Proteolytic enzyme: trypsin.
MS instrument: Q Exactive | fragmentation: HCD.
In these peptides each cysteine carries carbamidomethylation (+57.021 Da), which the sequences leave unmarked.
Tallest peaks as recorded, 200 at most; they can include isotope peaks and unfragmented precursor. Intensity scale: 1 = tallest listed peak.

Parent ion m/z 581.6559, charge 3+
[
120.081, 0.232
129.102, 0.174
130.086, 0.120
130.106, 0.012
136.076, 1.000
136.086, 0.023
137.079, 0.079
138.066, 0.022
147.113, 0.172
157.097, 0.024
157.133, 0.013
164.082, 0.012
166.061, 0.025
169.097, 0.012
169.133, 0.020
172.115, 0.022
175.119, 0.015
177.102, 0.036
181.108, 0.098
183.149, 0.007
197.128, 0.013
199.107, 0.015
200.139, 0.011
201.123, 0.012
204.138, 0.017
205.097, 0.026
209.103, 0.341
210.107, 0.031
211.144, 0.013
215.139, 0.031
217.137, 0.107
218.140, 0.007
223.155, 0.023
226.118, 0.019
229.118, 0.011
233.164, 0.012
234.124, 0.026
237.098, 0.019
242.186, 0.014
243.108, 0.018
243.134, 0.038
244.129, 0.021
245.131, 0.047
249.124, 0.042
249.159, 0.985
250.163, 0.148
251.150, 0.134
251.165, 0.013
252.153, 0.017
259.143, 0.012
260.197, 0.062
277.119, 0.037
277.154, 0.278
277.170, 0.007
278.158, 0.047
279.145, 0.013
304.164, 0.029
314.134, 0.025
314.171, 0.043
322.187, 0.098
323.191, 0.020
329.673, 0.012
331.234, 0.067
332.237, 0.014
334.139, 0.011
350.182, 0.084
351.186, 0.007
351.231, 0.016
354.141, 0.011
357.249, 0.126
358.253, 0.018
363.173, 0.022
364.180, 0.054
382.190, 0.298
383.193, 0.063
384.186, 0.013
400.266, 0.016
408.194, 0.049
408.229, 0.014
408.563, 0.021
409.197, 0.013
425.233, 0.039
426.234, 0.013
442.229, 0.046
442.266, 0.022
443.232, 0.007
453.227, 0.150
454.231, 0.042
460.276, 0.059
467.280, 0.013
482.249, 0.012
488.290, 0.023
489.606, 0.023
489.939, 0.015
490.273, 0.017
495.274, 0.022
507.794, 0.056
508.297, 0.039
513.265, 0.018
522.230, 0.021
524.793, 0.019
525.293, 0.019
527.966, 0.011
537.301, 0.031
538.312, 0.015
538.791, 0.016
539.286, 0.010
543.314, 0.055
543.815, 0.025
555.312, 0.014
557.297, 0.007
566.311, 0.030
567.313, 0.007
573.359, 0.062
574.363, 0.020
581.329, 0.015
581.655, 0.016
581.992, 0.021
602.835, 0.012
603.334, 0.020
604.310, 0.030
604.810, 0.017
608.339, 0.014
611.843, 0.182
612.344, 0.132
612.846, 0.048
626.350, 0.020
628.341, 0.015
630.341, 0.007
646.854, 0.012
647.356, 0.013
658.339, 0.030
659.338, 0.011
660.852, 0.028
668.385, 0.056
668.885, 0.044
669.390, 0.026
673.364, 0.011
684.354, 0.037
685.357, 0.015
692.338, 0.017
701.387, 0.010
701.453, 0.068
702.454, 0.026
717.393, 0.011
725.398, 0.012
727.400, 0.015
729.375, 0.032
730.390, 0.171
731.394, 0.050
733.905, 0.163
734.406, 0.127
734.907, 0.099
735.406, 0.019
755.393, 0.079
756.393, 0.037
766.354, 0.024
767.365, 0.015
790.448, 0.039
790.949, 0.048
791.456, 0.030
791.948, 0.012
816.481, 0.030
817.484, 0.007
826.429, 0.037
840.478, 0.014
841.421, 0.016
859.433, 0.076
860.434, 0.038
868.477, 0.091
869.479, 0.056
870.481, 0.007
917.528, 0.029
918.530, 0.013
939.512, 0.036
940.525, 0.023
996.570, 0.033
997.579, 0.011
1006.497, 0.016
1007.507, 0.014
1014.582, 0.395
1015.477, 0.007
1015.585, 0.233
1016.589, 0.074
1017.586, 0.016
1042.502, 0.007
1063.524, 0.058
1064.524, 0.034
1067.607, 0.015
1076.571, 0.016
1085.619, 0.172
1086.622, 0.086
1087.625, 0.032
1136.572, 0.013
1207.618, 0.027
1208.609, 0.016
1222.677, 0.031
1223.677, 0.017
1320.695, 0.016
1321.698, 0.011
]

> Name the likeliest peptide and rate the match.
YIMLHAPTDKLEAIK
Certainty: very high, 99%

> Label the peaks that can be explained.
[(136.076, "immonium Y"), (249.159, "a2"), (1014.582, "y9"), (209.103, "int(HA)"), (382.190, "int(MLH)"), (277.154, "b2"), (1015.585, "y9 13C"), (611.843, "y11++"), (129.102, "y1-H2O"), (147.113, "y1"), (1085.619, "y10"), (733.905, "y13++"), (453.227, "int(MLHA)"), (250.163, "a2 13C"), (251.150, "int(LH)"), (612.344, "y11++ 13C"), (734.406, "y13++ 13C"), (130.086, "y1-NH3"), (217.137, "int(IM-CO)"), (734.907, "y13++ 13C2"), (181.108, "int(HA-CO)"), (322.187, "int(LHA)"), (1086.622, "y10 13C"), (137.079, "immonium Y 13C"), (1016.589, "y9 13C2"), (701.453, "y6"), (331.234, "y3"), (383.193, "int(MLH) 13C"), (573.359, "y5"), (260.197, "y2"), (460.276, "y4"), (668.385, "y12++"), (507.794, "y9++"), (543.314, "y10++"), (408.194, "b3"), (790.949, "y14++ 13C"), (612.846, "y11++ 13C2"), (278.158, "b2 13C"), (245.131, "int(IM)"), (442.229, "int(PTDK)"), (668.885, "y12++ 13C"), (314.171, "int(LEA)"), (454.231, "int(MLHA) 13C"), (790.448, "y14++"), (508.297, "y9++ 13C"), (243.134, "int(LE)"), (684.354, "int(PTDKLE)"), (826.429, "b7"), (996.570, "y9-H2O"), (729.375, "b6"), (1087.625, "y10 13C2"), (210.107, "int(HA) 13C"), (215.139, "int(LE-CO)"), (1222.677, "y11"), (791.456, "y14++ 13C2"), (816.481, "y7"), (658.339, "b5"), (917.528, "y8"), (702.454, "y6 13C"), (669.390, "y12++ 13C2"), (314.134, "int(PTD)"), (543.815, "y10++ 13C"), (489.606, "y13+++"), (223.155, "int(LH-CO)"), (495.274, "int(IMLH)"), (442.266, "y4-H2O"), (581.992, "precursor+++ 13C"), (244.129, "int(DK)"), (574.363, "y5 13C"), (603.334, "y11-NH3++"), (323.191, "int(LHA) 13C"), (735.406, "y13++ 13C3"), (1223.677, "y11 13C"), (490.273, "y13+++ 13C2"), (252.153, "int(LH) 13C"), (1017.586, "y9 13C3"), (581.655, "precursor+++"), (351.231, "y6++"), (489.939, "y13+++ 13C"), (199.107, "int(PT)"), (685.357, "int(PTDKLE) 13C"), (1067.607, "y10-H2O"), (332.237, "y3 13C"), (555.312, "int(PTDKL)"), (242.186, "y2-H2O"), (409.197, "b3 13C"), (251.165, "a2 13C2"), (918.530, "y8 13C"), (130.106, "y1-H2O 13C"), (329.673, "b5++"), (259.143, "b2-H2O"), (725.398, "y13-NH3++"), (602.835, "y11-H2O++"), (169.097, "int(AP)"), (659.338, "b5 13C"), (997.579, "y9-H2O 13C"), (1042.502, "b9"), (630.341, "a5"), (817.484, "y7 13C"), (443.232, "int(PTDK) 13C"), (218.140, "int(IM-CO) 13C")]
Further peaks fit a co-eluting peptide: VGFEGGQMPLK (2+), giving b2 157.097, b3 304.164, y3 357.249, y4 488.290, y6 673.364, y7 730.390, y8 859.433, y9 1006.497, y10 1063.524